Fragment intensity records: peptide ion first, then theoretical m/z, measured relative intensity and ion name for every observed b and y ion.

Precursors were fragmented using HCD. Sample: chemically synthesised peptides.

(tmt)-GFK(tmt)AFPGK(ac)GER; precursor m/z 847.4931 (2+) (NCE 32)
175.119  100.0 <y1>
287.192  22.0 <b1>
361.183  15.0 <y3>
434.260  20.0 <b2>
505.315  41.0 <b5^2>
531.289  5.0 <y4>
582.352  8.0 <b7^2>
588.310  7.0 <y5>
630.867  11.0 <y9^2>
667.405  32.0 <b8^2>
685.363  73.0 <y6>
695.916  15.0 <b9^2>
704.401  19.0 <y10^2>
760.437  33.0 <b10^2>
791.518  41.0 <b3>
832.431  32.0 <y7>
862.555  60.0 <b4>
903.468  30.0 <y8>
1009.624  65.0 <b5>
1260.726  13.0 <y9>
1519.867  37.0 <b10>

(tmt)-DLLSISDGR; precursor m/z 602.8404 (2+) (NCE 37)
175.119  39.0 <y1>
232.140  100.0 <y2>
345.197  48.0 <b1>
347.167  2.0 <y3>
434.199  3.0 <y4>
458.281  21.0 <b2>
571.365  21.0 <b3>
634.315  9.0 <y6>
658.397  28.0 <b4>
747.400  6.0 <y7>
771.481  11.0 <b5>
858.513  5.0 <b6>
860.484  22.0 <y8>
973.540  31.0 <b7>
1030.562  6.0 <b8>

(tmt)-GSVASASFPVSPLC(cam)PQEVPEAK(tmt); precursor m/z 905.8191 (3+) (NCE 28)
337.208  10.0 <y4^2>
376.276  4.0 <y1>
447.313  7.0 <y2>
473.292  3.0 <b3>
544.329  3.0 <b4>
563.819  13.0 <y8^2>
643.834  8.0 <y9^2>
673.408  100.0 <y4>
702.398  7.0 <b6>
748.903  15.0 <y11^2>
772.477  15.0 <y5>
789.430  12.0 <b7>
792.419  8.0 <y12^2>
890.479  9.0 <y14^2>
901.519  8.0 <y6>
936.499  50.0 <b8>
1126.631  42.0 <y8>
1132.620  19.0 <b10>
1219.652  29.0 <b11>
1286.661  5.0 <y9>
1429.789  7.0 <b13>
1589.819  13.0 <b14>

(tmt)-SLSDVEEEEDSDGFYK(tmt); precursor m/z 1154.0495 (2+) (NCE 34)
317.202  27.0 <b1>
376.276  42.0 <y1>
430.286  22.0 <b2>
517.318  14.0 <b3>
539.339  31.0 <y2>
632.345  95.0 <b4>
686.407  6.0 <y3>
731.414  23.0 <b5>
743.429  100.0 <y4>
858.456  7.0 <y5>
860.456  29.0 <b6>
945.488  46.0 <y6>
989.499  18.0 <b7>
1060.515  13.0 <y7>
1118.542  12.0 <b8>
1189.557  14.0 <y8>
1247.584  11.0 <b9>
1318.600  9.0 <y9>
1362.611  29.0 <b10>
1447.643  10.0 <y10>
1564.670  21.0 <b12>
1576.685  9.0 <y11>
1621.691  3.0 <b13>
1675.754  9.0 <y12>

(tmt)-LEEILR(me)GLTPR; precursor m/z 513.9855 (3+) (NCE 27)
175.119  33.0 <y1>
272.172  13.0 <y2>
470.309  70.0 <y8^2>
472.297  37.0 <b2>
499.316  100.0 <b6^2>
534.830  29.0 <y9^2>
543.325  55.0 <y5>
584.369  25.0 <b8^2>
601.339  57.0 <b3>
634.892  49.0 <b9^2>
683.419  22.0 <b10^2>
714.424  32.0 <b4>
827.508  13.0 <b5>

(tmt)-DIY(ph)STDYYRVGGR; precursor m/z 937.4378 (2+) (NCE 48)
175.119  12.0 <y1>
232.140  3.0 <y2>
289.162  10.0 <y3>
345.197  100.0 <b1>
388.230  13.0 <y4>
435.733  2.0 <y7^2>
458.281  19.0 <b2>
701.311  6.0 <b3>
788.343  1.0 <b4>
1004.418  6.0 <b6>

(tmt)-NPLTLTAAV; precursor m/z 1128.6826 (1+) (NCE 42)
189.123  1.0 <y2>
344.213  100.0 <b1>
441.266  35.0 <b2>
554.350  28.0 <b3>
655.398  22.0 <b4>
768.482  3.0 <b5>
869.529  3.0 <b6>

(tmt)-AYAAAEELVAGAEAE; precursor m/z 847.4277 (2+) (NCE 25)
148.060  18.7 <y1>
219.098  21.9 <y2>
301.207  6.2 <b1>
348.140  15.6 <y3>
419.177  9.4 <y4>
464.271  6.2 <b2>
476.199  21.9 <y5>
535.308  6.2 <b3>
547.236  43.7 <y6>
606.345  12.5 <b4>
646.304  12.5 <y7>
677.382  21.9 <b5>
759.388  3.1 <y8>
806.425  21.9 <b6>
935.467  78.1 <b7>
1048.551  87.5 <b8>
1147.620  100.0 <b9>
1218.657  50.0 <b10>
1275.678  15.6 <b11>
1346.715  12.5 <b12>

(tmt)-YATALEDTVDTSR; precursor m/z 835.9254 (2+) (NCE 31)
175.119  23.1 <y1>
363.199  100.0 <y3>
393.234  46.1 <b1>
464.271  30.8 <b2>
565.318  23.1 <b3>
636.355  30.8 <b4>
678.342  69.2 <y6>
749.440  23.1 <b5>
793.369  15.4 <y7>
878.482  23.1 <b6>
922.411  7.7 <y8>
993.509  46.1 <b7>
1035.495  15.4 <y9>
1094.557  15.4 <b8>
1106.532  15.4 <y10>
1207.580  15.4 <y11>
1278.617  30.8 <y12>
1308.652  30.8 <b10>

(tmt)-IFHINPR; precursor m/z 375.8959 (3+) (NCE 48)
175.119  70.0 <y1>
272.172  37.0 <y2>
318.682  2.0 <y5^2>
343.254  100.0 <b1>
386.215  11.0 <y3>
490.323  27.0 <b2>
499.299  13.0 <y4>
627.382  2.0 <b3>
636.358  2.0 <y5>

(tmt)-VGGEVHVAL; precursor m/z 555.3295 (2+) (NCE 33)
203.139  1.0 <y2>
404.729  100.0 <b6^2>
439.266  2.0 <y4>
454.264  23.0 <b7^2>
489.782  13.0 <b8^2>
572.324  8.0 <b4>
671.393  26.0 <b5>
808.451  3.0 <b6>

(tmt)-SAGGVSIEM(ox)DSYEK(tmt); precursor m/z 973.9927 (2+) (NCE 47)
317.202  96.0 <b1>
376.276  64.0 <y1>
388.239  44.0 <b2>
445.261  46.0 <b3>
502.282  100.0 <b4>
505.318  21.0 <y2>
601.351  45.0 <b5>
668.382  9.0 <y3>
688.383  47.0 <b6>
755.414  15.0 <y4>
801.467  7.0 <b7>
870.441  3.0 <y5>
930.509  5.0 <b8>

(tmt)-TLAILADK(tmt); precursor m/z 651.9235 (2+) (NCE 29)
331.218  28.0 <b1>
376.276  100.0 <y1>
444.302  34.0 <b2>
491.303  18.0 <y2>
515.339  51.0 <b3>
562.340  38.0 <y3>
628.423  57.0 <b4>
675.424  64.0 <y4>
741.507  40.0 <b5>
788.508  35.0 <y5>
812.544  16.0 <b6>
859.545  42.0 <y6>
927.571  72.0 <b7>
972.629  25.0 <y7>